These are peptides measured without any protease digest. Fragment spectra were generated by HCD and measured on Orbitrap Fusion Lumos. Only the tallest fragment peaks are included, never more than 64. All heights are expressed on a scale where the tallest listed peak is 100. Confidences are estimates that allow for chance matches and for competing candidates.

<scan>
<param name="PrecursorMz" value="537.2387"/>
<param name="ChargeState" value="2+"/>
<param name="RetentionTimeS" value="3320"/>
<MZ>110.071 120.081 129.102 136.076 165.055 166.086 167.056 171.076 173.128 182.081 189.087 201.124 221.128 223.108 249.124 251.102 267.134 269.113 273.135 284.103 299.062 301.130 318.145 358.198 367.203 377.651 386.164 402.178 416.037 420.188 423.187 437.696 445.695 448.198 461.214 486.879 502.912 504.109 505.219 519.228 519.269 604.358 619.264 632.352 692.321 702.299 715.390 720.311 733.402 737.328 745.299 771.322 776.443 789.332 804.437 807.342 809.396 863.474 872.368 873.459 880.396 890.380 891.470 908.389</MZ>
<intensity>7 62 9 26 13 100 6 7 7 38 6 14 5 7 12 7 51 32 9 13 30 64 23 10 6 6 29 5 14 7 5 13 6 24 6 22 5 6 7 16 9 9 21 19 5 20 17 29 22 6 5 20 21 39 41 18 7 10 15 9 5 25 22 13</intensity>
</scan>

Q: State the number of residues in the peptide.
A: Residues: 9.

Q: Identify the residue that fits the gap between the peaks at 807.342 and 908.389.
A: They sit 101.047 apart, and that matches threonine (T) (residue mass 101.048).

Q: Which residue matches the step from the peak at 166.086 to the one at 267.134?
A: The spacing of 101.048 matches threonine (T), whose residue mass is 101.048.

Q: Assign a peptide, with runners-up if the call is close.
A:
#1 YHFGNTSTF [near certain, 99%]

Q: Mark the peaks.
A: H immonium = 110.071; F immonium = 120.081; Y immonium = 136.076; y1 = 166.086; int TS-H2O = 171.076; int TS = 189.087; y2-H2O = 249.124; y2 = 267.134; a2 = 273.135; b2 = 301.130; int FGNT = 420.188; b8-H2O++ = 445.695; b3 = 448.198; b4 = 505.219; b5 = 619.264; b6-H2O = 702.299; b6 = 720.311; b7-H2O = 789.332; b7 = 807.342; a8 = 880.396; b8-H2O = 890.380; b8 = 908.389
Another precursor seems to contribute: RQFSITASY (2+), giving y1 = 182.081; y2 = 269.113; b4 = 519.269; b5 = 632.352; b6 = 733.402; b7 = 804.437; b8 = 891.470